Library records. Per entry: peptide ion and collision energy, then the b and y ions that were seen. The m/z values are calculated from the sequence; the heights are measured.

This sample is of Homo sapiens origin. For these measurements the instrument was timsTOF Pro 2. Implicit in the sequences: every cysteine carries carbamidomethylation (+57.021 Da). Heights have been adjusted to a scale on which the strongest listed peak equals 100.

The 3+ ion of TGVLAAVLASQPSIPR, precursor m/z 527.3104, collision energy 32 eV
```text
• 258.145, 61 [b3]
• 385.256, 48 [y3]
• 442.266, 45 [b5]
• 472.288, 38 [y4]
• 513.303, 64 [b6]
• 569.341, 100 [y5]
• 605.351, 49 [y12(2+)]
• 612.372, 50 [b7]
• 725.456, 52 [b8]
• 784.431, 41 [y7]
• 855.468, 53 [y8]
• 968.552, 63 [y9]
```

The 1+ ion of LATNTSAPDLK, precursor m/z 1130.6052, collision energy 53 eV
```text
• 260.197, 86 [y2]
• 472.277, 73 [y4]
• 630.346, 81 [y6]
• 731.393, 100 [y7]
• 871.416, 70 [b9]
• 946.484, 63 [y9]
```

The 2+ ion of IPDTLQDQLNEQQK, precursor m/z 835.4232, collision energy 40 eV
```text
• 211.144, 62 [b2]
• 326.171, 75 [b3]
• 403.230, 58 [y3]
• 427.219, 54 [b4]
• 532.273, 78 [y4]
• 540.303, 40 [b5]
• 646.315, 60 [y5]
• 668.361, 40 [b6]
• 759.400, 40 [y6]
• 783.388, 85 [b7]
• 1002.485, 100 [y8]
• 1024.531, 73 [b9]
• 1130.544, 24 [y9]
• 1138.574, 57 [b10]
```